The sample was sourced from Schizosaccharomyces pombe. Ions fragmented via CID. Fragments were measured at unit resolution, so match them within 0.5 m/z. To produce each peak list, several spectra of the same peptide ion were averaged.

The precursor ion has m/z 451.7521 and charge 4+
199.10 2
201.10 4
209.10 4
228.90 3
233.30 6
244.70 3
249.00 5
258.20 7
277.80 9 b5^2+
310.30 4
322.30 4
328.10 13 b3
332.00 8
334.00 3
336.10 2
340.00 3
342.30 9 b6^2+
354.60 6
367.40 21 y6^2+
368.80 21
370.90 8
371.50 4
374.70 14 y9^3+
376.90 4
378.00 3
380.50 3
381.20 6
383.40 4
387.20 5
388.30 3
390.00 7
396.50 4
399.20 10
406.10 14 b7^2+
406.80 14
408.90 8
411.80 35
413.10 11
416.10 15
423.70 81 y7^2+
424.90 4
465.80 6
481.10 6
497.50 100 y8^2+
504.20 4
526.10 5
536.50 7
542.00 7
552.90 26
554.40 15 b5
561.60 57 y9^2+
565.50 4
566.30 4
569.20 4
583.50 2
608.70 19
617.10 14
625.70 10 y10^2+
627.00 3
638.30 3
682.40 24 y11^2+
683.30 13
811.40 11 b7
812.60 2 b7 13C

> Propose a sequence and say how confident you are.
VLDILEQFLNIHGHR
Estimated probability: 0.99

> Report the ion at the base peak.
m/z: 497.50 | Ion: y8^2+ | Description: the last 8 residues (FLNIHGHR), charge 2+

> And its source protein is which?
Helicase swr1 (swr1, O13682), residues 1019 to 1033.

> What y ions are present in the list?
y6, y7, y8, y9, y10 and y11.

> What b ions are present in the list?
b3, b5, b6 and b7.